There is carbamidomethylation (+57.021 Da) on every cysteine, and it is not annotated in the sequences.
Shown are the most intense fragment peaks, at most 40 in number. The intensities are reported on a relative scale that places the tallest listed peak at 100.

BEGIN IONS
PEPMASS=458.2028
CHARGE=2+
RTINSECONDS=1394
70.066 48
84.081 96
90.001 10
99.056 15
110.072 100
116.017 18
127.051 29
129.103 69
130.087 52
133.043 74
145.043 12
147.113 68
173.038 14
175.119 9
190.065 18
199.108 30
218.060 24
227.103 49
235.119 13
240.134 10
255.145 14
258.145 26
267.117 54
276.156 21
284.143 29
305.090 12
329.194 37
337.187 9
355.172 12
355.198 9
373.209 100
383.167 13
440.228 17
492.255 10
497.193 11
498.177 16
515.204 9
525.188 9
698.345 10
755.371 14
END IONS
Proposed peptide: CGSTHPEK
Conf.: firm, 99%
Modifications: only the fixed ones
Matched intensity: 73%
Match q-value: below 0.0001
Source protein: Phosphoglucosamine mutase (glmM, P65704)
Observed mass: 914.391 Da
What each peak is:
  147.113 y(1)
  276.156 y(2)
  373.209 y(3)
  698.345 y(6)
  755.371 y(7)
  218.060 b(2)
  305.090 b(3)
  129.103 y(1)-H2O
  130.087 y(1)-NH3
  258.145 y(2)-H2O
  355.198 y(3)-H2O
  492.255 y(4)-H2O
  525.188 b(5)-H2O
  133.043 a(1)
  190.065 a(2)
  199.108 internal PE-CO
  227.103 internal PE
  235.119 internal HP
  383.167 internal GSTH
  70.066 imm P
  84.081 imm K-NH3
  110.072 imm H

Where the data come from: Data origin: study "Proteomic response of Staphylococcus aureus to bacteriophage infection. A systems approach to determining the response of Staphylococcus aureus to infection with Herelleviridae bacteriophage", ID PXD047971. The sample material stems from Staphylococcus aureus. Experimental condition: strain: SA191REV (sequence type 239); material: cells; medium: LB. Digestion protease: trypsin. Acquisition instrument: Q Exactive HF.